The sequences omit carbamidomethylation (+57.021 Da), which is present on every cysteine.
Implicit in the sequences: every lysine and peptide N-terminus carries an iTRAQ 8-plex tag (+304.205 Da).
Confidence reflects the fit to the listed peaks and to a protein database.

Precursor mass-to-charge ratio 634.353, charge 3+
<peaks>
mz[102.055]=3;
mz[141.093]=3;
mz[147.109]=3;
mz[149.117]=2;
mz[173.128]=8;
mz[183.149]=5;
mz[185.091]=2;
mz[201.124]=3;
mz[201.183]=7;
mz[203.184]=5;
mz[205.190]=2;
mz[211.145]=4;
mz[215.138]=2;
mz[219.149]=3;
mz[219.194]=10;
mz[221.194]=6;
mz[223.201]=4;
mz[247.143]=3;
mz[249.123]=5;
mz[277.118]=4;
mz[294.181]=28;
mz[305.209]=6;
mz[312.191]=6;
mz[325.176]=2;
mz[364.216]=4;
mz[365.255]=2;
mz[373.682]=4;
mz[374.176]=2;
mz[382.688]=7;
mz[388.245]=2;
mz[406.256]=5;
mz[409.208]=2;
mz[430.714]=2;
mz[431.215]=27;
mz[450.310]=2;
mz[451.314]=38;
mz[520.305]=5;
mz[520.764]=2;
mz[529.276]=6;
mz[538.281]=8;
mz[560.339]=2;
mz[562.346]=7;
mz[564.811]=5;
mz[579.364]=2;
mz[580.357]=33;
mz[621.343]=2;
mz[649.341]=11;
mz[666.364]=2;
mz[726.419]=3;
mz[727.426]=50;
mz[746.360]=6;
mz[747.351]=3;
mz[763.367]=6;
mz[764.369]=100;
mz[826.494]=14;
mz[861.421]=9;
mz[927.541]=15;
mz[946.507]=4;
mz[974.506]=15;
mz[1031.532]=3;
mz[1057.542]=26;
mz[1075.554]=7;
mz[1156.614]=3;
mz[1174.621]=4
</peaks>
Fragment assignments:
y1: 451.314
y2: 580.357
y3: 727.426
y3++: 364.216
y4: 826.494
y5: 927.541
b1: 406.256
b2: 520.305
b3: 649.341
b4: 764.369
b5: 861.421
b6: 974.506
b7: 1075.554
b8: 1174.621
y2-H2O: 562.346
y7-H2O++: 560.339
b4-H2O: 746.360
b7-H2O: 1057.542
b8-H2O: 1156.614
a3: 621.343
a6: 946.507
internal TV-CO: 173.128
internal PL-CO: 183.149
internal TV: 201.124
internal PL: 211.145
internal LT: 215.138
internal VF-CO: 219.149
internal VF: 247.143
internal FE-CO: 249.123
internal FE: 277.118
internal PLT-H2O: 294.181
internal PLT: 312.191
imm. E: 102.055
cleaved tag: 305.209
Top hit: TNEDPLTVFEK
Confidence: confident
Next best: none close
Formula: C71[13C]14H137N19[15N]2O27; Explained intensity: 77%; Cleavages seen: 10 of 10; Protein match: Small ribosomal subunit protein uS7c (rps7, A0T0K5); Residues: 54-64; Species: Phaeodactylum tricornutum; Observed mass: 1900.037 Da

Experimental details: Material from Phaeodactylum tricornutum was analysed. The sample: material: cells. Digested with trypsin. Spectrometer: LTQ Orbitrap Velos.